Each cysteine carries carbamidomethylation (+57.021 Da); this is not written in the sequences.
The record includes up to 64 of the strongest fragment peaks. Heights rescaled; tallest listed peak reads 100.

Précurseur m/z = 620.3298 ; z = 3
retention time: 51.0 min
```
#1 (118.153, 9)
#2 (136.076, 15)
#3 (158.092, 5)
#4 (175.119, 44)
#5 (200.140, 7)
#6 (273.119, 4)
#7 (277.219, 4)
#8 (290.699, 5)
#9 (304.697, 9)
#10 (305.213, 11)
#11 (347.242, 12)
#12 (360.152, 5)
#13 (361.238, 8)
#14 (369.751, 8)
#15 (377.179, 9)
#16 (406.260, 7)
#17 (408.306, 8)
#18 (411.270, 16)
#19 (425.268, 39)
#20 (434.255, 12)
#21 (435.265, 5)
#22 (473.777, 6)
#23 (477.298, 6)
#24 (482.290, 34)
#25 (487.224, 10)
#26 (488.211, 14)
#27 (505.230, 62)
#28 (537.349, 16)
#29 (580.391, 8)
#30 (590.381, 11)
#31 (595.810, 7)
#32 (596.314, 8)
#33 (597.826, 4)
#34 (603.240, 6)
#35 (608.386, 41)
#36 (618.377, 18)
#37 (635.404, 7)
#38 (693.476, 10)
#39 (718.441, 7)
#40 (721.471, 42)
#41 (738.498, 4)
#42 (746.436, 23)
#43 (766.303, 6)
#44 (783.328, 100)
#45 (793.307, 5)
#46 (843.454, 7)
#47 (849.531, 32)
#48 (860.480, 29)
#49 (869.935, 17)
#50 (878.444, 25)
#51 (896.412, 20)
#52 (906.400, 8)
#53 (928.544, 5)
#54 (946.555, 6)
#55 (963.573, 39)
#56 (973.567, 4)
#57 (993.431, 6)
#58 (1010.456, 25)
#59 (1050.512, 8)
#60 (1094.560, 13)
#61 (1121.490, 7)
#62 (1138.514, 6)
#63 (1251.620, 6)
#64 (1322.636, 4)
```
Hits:
  (+32.06)-ASGK(+32.06)EALQNIYDQSDR, probability 90%
Modified residues: a deuterated dimethyl label on the N-terminus and a deuterated dimethyl label on K4 | Calculated monoisotopic mass: 1857.9672 Da | Precursor error: +0.2 ppm | Matched intensity: 69% | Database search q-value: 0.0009
Matched peaks: imm Y = 136.076, y1-NH3 = 158.092, y1 = 175.119, y2-NH3 = 273.119, b6^2 = 304.697, int SGK(+32.06) = 305.213, y3-NH3 = 360.152, b7^2 = 361.238, y3 = 377.179, b4 = 408.306, b8^2 = 425.268, int SGK(+32.06)E = 434.255, b9-NH3^2 = 473.777, b9^2 = 482.290, y4-H2O = 487.224, y4-NH3 = 488.211, b5 = 537.349, a6 = 580.391, b6-H2O = 590.381, y5-NH3 = 603.240, b6 = 608.386, a7 = 693.476, b7 = 721.471, y6-NH3 = 766.303, y6 = 783.328, b8 = 849.531, y15-NH3^2 = 869.935, y15^2 = 878.444, y7 = 896.412, b9-NH3 = 946.555, b9 = 963.573, y8-NH3 = 993.431, y8 = 1010.456, y9-NH3 = 1121.490, y9 = 1138.514, y11 = 1322.636

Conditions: Sample origin: Mus musculus. RIPA lysates, acetone precipitation, reduction/alkylation, light/heavy formaldehyde dimethylation, 1:1 mixing, trypsin digestion, polyglycerol-aldehyde negative selection of N-terminal peptides (TAILS), SDB-RPS desalting, fractionation, LC-MS/MS on LTQ-Orbitrap. Recorded for this sample: strain: C57BL/6; material: primary cortical neurons (embryonic, 7 days in vitro); medium: neurobasal medium with B27; extract: N-terminal peptide enrichment (TAILS); fraction: fraction 1. Peptides were produced with trypsin as the protease. Instrument: LTQ Orbitrap (fragmentation by HCD).